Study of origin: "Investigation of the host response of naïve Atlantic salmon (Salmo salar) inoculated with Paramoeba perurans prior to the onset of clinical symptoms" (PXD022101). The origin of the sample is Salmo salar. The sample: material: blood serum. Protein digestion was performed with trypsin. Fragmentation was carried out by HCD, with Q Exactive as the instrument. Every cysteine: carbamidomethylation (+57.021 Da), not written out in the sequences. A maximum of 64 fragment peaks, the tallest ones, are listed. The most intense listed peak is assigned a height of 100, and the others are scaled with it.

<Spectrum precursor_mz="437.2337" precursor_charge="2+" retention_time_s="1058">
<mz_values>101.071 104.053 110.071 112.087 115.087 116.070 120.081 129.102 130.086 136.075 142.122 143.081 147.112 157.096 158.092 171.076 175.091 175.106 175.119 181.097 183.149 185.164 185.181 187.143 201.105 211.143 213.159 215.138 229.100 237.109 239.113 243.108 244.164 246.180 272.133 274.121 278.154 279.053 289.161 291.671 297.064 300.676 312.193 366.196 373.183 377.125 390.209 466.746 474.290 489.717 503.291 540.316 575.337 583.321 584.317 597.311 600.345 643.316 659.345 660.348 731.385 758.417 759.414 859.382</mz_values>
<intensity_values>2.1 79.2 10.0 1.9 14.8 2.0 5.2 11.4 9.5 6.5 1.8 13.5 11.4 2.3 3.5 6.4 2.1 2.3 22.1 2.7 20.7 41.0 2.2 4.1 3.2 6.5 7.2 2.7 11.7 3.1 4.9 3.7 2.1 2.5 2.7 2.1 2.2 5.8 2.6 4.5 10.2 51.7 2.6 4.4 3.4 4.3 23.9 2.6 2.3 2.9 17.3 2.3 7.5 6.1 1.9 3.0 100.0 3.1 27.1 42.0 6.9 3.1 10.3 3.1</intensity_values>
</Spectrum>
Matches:
1) AAMPITNR, 0.99
PTMs: none
Error: -1.1 ppm
Matched intensity: 60%
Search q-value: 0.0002
Neutral mass: 872.453 Da
Residues the ladder does not order: none
Peak identities: 104.053 (immonium M); 112.087 (immonium R-NH3); 115.087 (a(2)); 143.081 (b(2)); 158.092 (y(1)-NH3); 175.119 (y(1)); 183.149 (PI-CO internal); 187.143 (IT-CO internal); 201.105 (MP-CO internal); 211.143 (PI internal); 215.138 (IT internal); 229.100 (MP internal); 272.133 (y(2)-NH3); 274.121 (b(3)); 289.161 (y(2)); 291.671 (y(5)-H2O++); 300.676 (y(5)++); 312.193 (PIT internal); 366.196 (y(6)++); 373.183 (y(3)-NH3); 390.209 (y(3)); 503.291 (y(4)); 583.321 (y(5)-NH3); 600.345 (y(5)); 731.385 (y(6))